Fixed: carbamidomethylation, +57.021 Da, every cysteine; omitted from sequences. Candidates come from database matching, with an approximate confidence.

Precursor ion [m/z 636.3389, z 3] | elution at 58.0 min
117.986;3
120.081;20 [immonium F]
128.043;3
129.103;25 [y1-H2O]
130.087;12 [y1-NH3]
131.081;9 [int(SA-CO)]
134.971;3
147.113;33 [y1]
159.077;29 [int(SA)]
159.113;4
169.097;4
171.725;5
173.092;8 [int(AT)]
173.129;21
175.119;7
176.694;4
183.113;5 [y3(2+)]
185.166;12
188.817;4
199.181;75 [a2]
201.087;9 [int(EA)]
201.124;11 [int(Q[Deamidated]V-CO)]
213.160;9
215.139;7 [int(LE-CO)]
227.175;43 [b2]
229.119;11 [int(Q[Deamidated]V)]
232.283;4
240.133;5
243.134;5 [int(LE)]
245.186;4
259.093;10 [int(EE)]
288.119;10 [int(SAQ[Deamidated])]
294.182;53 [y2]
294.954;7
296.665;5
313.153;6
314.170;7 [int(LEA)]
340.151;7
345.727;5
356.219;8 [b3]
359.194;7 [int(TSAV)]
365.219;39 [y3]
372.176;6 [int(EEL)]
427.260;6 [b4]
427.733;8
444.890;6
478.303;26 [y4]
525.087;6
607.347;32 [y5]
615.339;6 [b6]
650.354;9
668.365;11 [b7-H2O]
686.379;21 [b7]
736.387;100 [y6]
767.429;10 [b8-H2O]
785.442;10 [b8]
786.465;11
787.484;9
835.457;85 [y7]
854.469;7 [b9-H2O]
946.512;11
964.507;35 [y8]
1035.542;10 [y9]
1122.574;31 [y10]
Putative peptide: LLEATSAVSAQ[Deamidated]VEELAFK
Estimated probability: 99%
Competing matches: -
Modifications: deamidation on Q11 | Calculated monoisotopic mass: 1905.9935 Da | Precursor error: +0.7 ppm | Explained intensity: 82% | Source protein: Renal cancer differentiation gene 1 protein (C4orf46, Q504U0) | Protein positions: 70-87 | Protein's organism: Homo sapiens | Observed mass: 1905.995 Da | Residues the ladder does not order: T5-S6

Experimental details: Sample species: Homo sapiens. Digestion: trypsin. Fragmentation | HCD.